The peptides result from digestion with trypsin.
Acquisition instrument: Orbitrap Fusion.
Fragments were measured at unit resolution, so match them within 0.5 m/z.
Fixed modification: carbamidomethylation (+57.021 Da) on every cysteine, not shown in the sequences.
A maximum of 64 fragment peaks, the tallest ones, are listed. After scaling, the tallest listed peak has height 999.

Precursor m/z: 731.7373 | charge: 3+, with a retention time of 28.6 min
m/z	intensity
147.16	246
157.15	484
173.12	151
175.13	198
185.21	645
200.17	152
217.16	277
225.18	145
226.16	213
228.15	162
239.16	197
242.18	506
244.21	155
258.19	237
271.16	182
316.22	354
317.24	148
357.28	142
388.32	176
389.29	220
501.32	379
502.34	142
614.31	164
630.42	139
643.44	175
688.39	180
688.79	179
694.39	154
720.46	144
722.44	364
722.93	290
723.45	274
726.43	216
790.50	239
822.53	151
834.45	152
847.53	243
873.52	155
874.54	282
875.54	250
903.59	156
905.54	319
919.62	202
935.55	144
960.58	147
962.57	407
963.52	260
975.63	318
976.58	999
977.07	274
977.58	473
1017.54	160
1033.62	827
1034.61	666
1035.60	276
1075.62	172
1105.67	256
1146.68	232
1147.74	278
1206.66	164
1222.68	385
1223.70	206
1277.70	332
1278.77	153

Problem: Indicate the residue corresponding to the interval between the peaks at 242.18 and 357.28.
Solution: The match is aspartate (D): gap 115.10, residue mass 115.03.

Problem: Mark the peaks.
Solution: y1 (147.16) | b2-NH3 (225.18) | b2 (242.18) | y2-NH3 (258.19) | b3 (357.28) | y3 (388.32) | b6^2+ (389.29) | y4 (501.32) | y4 M+1 (502.34) | b5 (614.31) | y17^3+ (694.39) | y13^2+ (790.50) | y7 (822.53) | b15^2+ (903.59) | b7 (905.54) | y8 (935.55) | y16^2+ (976.58)

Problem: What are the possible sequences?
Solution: {"IQDKEYKPQQISSFILQK": "99%"}

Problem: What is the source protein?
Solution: Chaperone protein DnaK (dnaK, A9A135), residues 85 to 102.

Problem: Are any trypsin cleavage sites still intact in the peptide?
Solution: missed=1; after K4.

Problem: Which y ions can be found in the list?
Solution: y1, y3, y4, y7, y8, y13, y16 and y17.